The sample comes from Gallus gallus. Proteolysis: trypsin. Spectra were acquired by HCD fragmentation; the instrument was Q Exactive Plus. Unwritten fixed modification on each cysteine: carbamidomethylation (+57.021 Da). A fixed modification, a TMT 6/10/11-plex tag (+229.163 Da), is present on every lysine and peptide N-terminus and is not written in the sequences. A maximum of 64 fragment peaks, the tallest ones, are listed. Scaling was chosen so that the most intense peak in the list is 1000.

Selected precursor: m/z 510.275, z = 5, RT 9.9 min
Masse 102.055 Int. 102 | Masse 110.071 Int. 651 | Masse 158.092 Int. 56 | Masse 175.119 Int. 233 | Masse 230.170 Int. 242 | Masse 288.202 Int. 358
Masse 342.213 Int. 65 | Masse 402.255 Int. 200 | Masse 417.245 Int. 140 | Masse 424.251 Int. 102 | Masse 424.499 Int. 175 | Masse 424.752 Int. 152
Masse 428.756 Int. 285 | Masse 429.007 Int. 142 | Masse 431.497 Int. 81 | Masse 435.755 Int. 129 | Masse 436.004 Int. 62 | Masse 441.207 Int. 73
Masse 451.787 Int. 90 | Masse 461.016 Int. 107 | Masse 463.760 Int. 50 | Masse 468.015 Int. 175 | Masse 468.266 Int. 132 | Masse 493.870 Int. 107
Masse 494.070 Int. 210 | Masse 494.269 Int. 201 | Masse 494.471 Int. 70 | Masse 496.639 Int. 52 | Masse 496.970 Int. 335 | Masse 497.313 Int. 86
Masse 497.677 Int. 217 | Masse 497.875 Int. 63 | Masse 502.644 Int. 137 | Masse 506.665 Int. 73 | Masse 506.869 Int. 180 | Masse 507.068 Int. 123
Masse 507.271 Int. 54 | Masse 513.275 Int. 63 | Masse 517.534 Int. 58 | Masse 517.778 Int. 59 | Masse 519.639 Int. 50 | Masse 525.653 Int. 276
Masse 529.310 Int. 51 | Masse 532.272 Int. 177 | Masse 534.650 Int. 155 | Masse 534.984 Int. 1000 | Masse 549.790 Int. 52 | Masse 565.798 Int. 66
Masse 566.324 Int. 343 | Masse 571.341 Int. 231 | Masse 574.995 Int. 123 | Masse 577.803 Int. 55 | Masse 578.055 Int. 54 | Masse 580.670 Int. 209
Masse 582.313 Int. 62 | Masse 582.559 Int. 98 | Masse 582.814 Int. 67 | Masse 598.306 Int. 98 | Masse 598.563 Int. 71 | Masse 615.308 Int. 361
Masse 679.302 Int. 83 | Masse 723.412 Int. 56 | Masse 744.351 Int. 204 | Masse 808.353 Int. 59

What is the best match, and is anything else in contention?
KSEVNDKNHEM[Oxidation]DEIR [almost certain, 99%]

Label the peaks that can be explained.
y1 +R (175.119) | y2 +I (288.202) | y3 +E (417.245) | y4 +D (532.272) | y5 +M[Oxidation] (679.302) | y6 +E (808.353) | b3 2+ +KSE (402.255) | b4 2+ +V (451.787) | b6 2+ +ND (566.324) | b7 3+ +K (496.970) | b8 3+ +N (534.984) | b9 3+ +H (580.670) | y1-NH3 (158.092) | y5-CH4SO (615.308) | y6-CH4SO (744.351) | p-NH3 5+ (506.869) | immonium E (102.055) | immonium H (110.071) | tag ion (230.170) | p-NH3 5+ M+1 (507.068) | p-NH3 5+ M+2 (507.271)

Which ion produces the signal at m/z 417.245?
m/z 417.245 is y3: the last 3 residues (EIR), charge 1+.

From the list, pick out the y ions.
y1, y2, y3, y4, y5 and y6.

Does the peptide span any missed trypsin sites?
2, located after K1 and K7.